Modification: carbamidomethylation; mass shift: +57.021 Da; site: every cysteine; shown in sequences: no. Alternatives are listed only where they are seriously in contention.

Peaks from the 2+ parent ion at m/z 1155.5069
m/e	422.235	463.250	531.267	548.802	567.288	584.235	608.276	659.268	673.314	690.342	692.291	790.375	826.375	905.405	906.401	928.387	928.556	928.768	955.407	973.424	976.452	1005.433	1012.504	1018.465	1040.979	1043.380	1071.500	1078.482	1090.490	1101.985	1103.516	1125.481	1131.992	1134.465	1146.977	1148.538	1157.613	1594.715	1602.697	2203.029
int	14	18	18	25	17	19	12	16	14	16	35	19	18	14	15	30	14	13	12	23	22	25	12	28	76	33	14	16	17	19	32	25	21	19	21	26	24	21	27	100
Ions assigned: y4 (531.267), b6-NH3 (608.276), y6 (790.375), b8 (826.375), b9 (973.424), y8 (1018.465), y18²⁺ (1040.979), prec-NH3²⁺ (1146.977), b15-NH3 (1602.697)
Hits:
1) DNPLGQNSFSTMNNVCNQNR [probable]
Modifications: only the fixed ones; Precursor error: +3.4 ppm; Intensity explained: 26%; Bonds covered: 6 of 19; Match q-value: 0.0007; Source protein: Membrane-bound glycerophospholipid O-acyltransferase 2 (Mboat2, Q8R3I2); Observed mass: 2308.999 Da

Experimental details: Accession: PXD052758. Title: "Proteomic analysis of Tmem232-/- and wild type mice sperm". The sample derives from Mus musculus. Sample details: material: sperm from caudal epididymis; time: 8 weeks old; multiplexed genotypes: Tmem232 knockout and wild type. The digestion used trypsin. Instrument for these spectra: timsTOF Pro. Processing: isotope clusters collapsed and converted to charge 1; other peaks left as measured.